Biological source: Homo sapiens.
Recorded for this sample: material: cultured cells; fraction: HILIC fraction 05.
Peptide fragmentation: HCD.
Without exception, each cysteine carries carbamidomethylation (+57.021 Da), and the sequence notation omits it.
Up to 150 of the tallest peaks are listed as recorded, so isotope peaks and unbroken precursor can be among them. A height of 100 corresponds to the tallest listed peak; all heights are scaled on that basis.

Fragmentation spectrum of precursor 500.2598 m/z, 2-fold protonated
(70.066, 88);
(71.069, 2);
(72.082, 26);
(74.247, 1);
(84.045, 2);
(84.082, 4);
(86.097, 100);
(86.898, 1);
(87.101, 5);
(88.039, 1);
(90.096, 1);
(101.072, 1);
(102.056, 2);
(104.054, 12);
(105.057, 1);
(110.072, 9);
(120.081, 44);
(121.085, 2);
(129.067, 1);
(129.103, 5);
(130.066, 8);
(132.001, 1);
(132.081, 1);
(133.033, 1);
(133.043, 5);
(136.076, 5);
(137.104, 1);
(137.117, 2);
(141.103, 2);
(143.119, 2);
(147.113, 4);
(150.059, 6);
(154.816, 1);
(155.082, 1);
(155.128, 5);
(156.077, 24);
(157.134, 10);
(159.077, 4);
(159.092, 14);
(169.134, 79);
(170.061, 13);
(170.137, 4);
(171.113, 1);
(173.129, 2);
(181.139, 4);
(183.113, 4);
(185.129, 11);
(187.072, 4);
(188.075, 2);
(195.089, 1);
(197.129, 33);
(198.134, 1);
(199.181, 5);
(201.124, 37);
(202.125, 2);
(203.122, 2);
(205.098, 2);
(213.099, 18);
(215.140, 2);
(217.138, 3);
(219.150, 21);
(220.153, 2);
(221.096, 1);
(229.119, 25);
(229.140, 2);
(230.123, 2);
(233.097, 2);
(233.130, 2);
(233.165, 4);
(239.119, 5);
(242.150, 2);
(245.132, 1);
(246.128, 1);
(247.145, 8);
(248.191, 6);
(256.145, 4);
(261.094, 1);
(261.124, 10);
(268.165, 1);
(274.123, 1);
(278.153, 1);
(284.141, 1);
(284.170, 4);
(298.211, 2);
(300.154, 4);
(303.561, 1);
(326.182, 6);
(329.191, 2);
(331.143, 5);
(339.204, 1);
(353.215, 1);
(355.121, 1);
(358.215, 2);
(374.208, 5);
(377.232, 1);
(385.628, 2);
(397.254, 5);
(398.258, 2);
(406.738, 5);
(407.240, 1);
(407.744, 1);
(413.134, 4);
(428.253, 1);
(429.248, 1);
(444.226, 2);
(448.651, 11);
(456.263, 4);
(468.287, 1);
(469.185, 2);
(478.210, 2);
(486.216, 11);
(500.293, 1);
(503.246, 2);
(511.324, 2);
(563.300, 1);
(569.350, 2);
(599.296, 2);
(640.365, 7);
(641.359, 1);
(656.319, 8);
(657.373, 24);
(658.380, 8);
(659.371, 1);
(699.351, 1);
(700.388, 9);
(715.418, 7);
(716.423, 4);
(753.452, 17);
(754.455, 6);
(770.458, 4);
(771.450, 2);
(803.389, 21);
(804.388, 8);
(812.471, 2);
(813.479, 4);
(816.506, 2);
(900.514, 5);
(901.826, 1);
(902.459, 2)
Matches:
* PVFGICLGH | 0.99
Formula: C46H70N12O11S; Precursor mass error: +4.3 ppm; Share of listed intensity explained: 56%; Backbone bonds with an ion: 8 of 8; Protein match: Multifunctional protein CAD (CAD, P27708); Protein's organism: Homo sapiens; Neutral mass: 998.505 Da; Stretches of unproven order: none
Identified fragments:
70.066	imm P
71.069	imm P M+1
72.082	imm V
86.097	imm L/I
87.101	imm L/I M+1
110.072	imm H
120.081	imm F
121.085	imm F M+1
133.043	imm C(cam)
143.119	internal GI-CO
156.077	y_1
169.134	a_2
170.137	a_2 M+1
171.113	internal GI
195.089	y_2-H2O
197.129	b_2
198.134	b_2 M+1
205.098	internal FG
213.099	y_2
219.150	internal VF-CO
220.153	internal VF-CO M+1
246.128	internal IC-CO
247.145	internal VF
274.123	internal IC
300.154	y_5 2+
326.182	y_3
331.143	internal GIC
444.226	internal GICL
478.210	internal FGIC
486.216	y_4
599.296	y_5
656.319	y_6
803.389	y_7
804.388	y_7 M+1
902.459	y_8